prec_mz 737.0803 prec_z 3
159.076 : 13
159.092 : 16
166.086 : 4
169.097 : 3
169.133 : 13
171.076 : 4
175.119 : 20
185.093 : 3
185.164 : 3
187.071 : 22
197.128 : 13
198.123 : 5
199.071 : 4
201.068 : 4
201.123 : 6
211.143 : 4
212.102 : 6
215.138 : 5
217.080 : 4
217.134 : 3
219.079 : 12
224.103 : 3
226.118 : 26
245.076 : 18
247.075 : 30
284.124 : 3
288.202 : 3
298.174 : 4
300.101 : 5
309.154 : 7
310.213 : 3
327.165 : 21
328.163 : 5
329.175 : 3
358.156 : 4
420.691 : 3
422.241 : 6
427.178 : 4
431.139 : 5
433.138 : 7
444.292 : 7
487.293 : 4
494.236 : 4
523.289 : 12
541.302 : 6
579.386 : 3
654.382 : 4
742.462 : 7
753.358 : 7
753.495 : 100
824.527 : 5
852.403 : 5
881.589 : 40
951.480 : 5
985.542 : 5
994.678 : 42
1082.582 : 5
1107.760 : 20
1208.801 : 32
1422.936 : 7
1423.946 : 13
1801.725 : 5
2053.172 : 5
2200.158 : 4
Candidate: ADMDEPQTLTLLKPVLGVLR (very strong)
Mods: none
Chemical formula: C98H169N25O30S
Calculated mass: 2208.2188 Da
Cleavages seen: 12 of 19
Source protein: Ubiquitin-like modifier-activating enzyme 7 (UBA7, P41226)
Location: 641-660
Neutral mass: 2208.219 Da
Peak assignments: 159.08 (a2), 169.13 (PV-CO internal), 175.12 (y1), 187.07 (b2), 197.13 (PV internal), 198.12 (PQ-CO internal), 215.14 (TL internal), 217.08 (DE-CO internal), 219.08 (DM-CO internal), 226.12 (PQ internal), 245.08 (DE internal), 247.08 (DM internal), 288.20 (y2), 300.10 (b3-H2O), 309.15 (PQT-H2O internal), 310.21 (PVL internal), 327.17 (PQT internal), 433.14 (b4), 444.29 (y4), 579.39 (PVLGVL internal), 654.38 (PQTLTL internal), 753.50 (y7), 824.53 (y15²⁺), 881.59 (y8), 994.68 (y9), 1107.76 (y10), 1208.80 (y11), 1422.94 (y13)

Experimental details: Sample organism: Homo sapiens. Sample details: material: colon mucosa biopsy (sigmoid); clinical group: ulcerative colitis (non-inflamed tissue); method: nanoLC C18, Q Exactive Plus, positive DDA, label-free. Dissociation method: HCD.